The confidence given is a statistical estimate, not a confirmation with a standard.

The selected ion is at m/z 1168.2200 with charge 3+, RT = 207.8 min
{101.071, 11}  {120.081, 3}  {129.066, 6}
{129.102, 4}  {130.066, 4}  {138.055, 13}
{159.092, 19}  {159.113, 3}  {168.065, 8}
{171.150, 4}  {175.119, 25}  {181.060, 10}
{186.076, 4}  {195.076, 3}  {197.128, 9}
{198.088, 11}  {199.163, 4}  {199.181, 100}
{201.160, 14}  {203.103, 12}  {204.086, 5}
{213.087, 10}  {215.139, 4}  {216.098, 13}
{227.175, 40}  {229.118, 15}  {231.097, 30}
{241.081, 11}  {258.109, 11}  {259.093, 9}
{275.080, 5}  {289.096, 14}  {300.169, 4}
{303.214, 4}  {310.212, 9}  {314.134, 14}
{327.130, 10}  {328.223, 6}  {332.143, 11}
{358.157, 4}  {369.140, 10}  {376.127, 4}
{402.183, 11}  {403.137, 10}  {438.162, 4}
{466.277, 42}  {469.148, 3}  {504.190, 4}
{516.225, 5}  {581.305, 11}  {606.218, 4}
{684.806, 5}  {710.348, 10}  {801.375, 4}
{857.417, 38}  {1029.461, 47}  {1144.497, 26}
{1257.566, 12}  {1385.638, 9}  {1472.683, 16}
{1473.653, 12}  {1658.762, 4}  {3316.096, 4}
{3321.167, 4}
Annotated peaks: y(1)+ +R 175.12; y(2)+ +K 303.21; y(3)+ +Y 466.28; y(4)+ +D 581.31; y(5)+ +E 710.35; y(6)+ +F 857.42; y(8)+ +GD 1029.46; y(9)+ +D 1144.50; y(10)+ +I 1257.57; y(11)+ +Q 1385.64; y(12)+ +S 1472.68; y(14)+ +SV 1658.76; b(2)+ +LI 227.18; b(3)+ +T 328.22; y(11)-NH3++ 684.81; b(3)-H2O+ 310.21; a(2)+ 199.18; int IT-H2O 197.13; int TN-H2O 198.09; int TE-CO 203.10; int TE-H2O 213.09; int IT 215.14; int TN 216.10; int VE 229.12; int TE 231.10; int EE-H2O 241.08; int EQ 258.11; int EE 259.09; int NC[Carbamidomethyl] 275.08; int C[Carbamidomethyl]Q 289.10; int LW 300.17; int TET-H2O 314.13; int TET 332.14; int TNC[Carbamidomethyl] 376.13; int C[Carbamidomethyl]QL 402.18; int NC[Carbamidomethyl]Q 403.14; int TNC[Carbamidomethyl]Q 504.19; int NC[Carbamidomethyl]QL 516.23; Imm-Q 101.07; Imm-F 120.08; Imm-W 159.09
First choice: LITETNC[Carbamidomethyl]QLWVVEEQSVSQIDGDFEDYKR picked at isotope +1 [65%]; LITETN[Deamidated]C[Carbamidomethyl]QLWVVEEQSVSQIDGDFEDYKR [10%]; LITETNC[Carbamidomethyl]Q[Deamidated]LWVVEEQSVSQIDGDFEDYKR [5%]; LITETNC[Carbamidomethyl]QLWVVEEQ[Deamidated]SVSQIDGDFEDYKR [5%]
Protein: ATP-binding cassette sub-family F member 1 (ABCF1, Q8NE71) | Protein positions: 801-829 | Organism: Homo sapiens

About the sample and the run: Species of origin: Homo sapiens. Recorded for this sample: strain: primary human umbilical vein endothelial cells (HUVEC); material: cells; extract: nuclear protein fraction; treatment: untreated control; method: Q Exactive, data-dependent label-free. The protein sample was treated with trypsin for digestion. For these spectra the fragmentation method was HCD.